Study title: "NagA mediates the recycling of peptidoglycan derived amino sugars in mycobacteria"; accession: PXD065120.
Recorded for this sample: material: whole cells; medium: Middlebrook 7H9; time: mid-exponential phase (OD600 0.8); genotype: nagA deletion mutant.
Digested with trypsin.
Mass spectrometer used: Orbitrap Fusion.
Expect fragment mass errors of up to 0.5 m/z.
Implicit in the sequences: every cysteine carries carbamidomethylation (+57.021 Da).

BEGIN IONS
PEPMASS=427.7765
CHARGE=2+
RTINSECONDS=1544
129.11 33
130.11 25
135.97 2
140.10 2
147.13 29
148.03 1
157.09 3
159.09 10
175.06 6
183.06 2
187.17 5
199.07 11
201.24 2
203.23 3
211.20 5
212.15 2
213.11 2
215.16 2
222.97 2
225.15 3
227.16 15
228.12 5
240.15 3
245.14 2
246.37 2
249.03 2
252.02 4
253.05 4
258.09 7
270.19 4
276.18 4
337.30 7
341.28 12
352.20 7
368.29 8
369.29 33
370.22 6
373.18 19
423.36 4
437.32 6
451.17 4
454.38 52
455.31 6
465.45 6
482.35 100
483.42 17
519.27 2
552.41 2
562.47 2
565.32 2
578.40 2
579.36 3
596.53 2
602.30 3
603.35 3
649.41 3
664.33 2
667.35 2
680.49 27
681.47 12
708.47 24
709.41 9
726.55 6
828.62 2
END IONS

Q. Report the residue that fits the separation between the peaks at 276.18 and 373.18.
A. Delta = 97.00; match: proline (P) (residue mass 97.05).

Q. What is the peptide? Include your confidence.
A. RLVIPEK (0.99)

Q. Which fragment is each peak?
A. y1 = 147.13, y2 = 276.18, y3 = 373.18, b2 = 270.19, b3 = 369.29, b4 = 482.35, b5 = 579.36, b6 = 708.47, y2-H2O = 258.09, b3-NH3 = 352.20, a1 = 129.11, a3 = 341.28, a4 = 454.38, y6-H2O or a6 = 680.49, b3 iso1 = 370.22, b4 iso1 = 483.42, b6 iso1 = 709.41

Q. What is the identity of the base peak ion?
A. m/z 482.35 is assigned as b4, that is, the first 4 residues (RLVI), charge 1+.

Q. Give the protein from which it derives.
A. Anti-sigma-factor antagonist (MSMEI_0570, I7G221), residues 59 to 65; it is shared, with other genes numbering 1.

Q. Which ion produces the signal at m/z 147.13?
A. m/z 147.13 is y1: the last residue (K), charge 1+.

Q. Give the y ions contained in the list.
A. y1, y2 and y3.